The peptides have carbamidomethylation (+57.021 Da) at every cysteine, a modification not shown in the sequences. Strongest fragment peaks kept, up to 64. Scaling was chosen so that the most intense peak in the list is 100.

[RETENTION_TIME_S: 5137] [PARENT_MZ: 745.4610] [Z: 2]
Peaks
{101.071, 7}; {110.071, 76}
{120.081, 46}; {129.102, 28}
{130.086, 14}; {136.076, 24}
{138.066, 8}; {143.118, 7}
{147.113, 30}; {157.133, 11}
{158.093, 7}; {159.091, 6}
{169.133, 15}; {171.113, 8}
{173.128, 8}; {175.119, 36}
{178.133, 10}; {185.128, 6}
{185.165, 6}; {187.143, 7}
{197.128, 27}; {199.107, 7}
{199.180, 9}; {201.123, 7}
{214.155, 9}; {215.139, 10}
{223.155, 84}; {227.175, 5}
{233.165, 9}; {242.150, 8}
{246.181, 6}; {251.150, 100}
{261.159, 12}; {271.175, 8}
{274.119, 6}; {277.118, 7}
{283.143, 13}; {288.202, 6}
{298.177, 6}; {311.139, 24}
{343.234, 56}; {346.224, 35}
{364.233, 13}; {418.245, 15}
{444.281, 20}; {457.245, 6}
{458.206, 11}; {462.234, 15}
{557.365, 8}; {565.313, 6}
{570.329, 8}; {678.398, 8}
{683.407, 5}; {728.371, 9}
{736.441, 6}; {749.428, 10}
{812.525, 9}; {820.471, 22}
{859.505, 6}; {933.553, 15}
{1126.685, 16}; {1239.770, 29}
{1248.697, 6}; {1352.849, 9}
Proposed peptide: HLLSNLAAILTPVK (99%)
Intensity explained: 68%
Bond coverage: 12 of 13
Source protein: Zinc finger protein 618 (ZNF618, Q5T7W0)
Taxon: Homo sapiens
Order taken from the database: S4-N5
Peak annotations: H immonium = 110.071, y1-18 = 129.102, y1-17 = 130.086, y1 = 147.113, internal LA-28 = 157.133, internal PV-28 = 169.133, internal TP-28 = 171.113, internal LS-28 = 173.128, internal LA = 185.128, internal LT-28 = 187.143, internal PV = 197.128, internal TP = 199.107, internal LL-28 = 199.180, internal LS = 201.123, internal LT = 215.139, a2 = 223.155, internal LL = 227.175, y2 = 246.181, b2 = 251.150, internal TPV = 298.177, y3 = 343.234, b3-18 = 346.224, b3 = 364.233, y4 = 444.281, y5 = 557.365, b5 = 565.313, b6 = 678.398, b7 = 749.428, y8 = 812.525, b8 = 820.471, b9 = 933.553, y11 = 1126.685, y12 = 1239.770, y13 = 1352.849

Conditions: The material is from Homo sapiens. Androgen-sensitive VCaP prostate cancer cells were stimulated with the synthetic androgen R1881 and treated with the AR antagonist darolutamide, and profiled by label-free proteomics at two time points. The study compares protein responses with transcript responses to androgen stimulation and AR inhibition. Sample conditions: strain: VCaP; material: prostate cancer cell line. Enzyme: trypsin. Spectra were recorded on Q Exactive Plus using HCD fragmentation.